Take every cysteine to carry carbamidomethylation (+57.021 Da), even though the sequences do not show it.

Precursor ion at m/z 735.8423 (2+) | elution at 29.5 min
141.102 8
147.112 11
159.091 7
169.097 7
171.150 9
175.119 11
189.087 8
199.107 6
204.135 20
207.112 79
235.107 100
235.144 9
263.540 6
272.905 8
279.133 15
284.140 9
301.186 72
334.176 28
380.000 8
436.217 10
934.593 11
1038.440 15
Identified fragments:
235.11	b2
207.11	a2
301.19	y3
334.18	b3
204.14	y2
1038.44	y10
147.11	y1
189.09	int ST
199.11	int TP
Possible identities:
1. AYVVSTMDDSTPGK	90%
Modifications: none; Elemental formula: C62H99N15O24S; Monoisotopic mass: 1469.6708 Da; Error: -0.5 ppm; Share of listed intensity explained: 74%; Bonds covered: 6 of 13; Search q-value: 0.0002; Source protein: rRNA biogenesis protein RRP5 (MMYC01_204735, A0A175W5M5); Protein positions: 224-237; Protein's organism: Madurella mycetomatis; Observed mass: 1469.670 Da

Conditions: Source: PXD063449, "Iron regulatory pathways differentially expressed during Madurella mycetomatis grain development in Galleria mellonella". Species: Madurella mycetomatis. The proteins had been digested by trypsin. Recorded with HCD fragmentation (instrument: Q Exactive).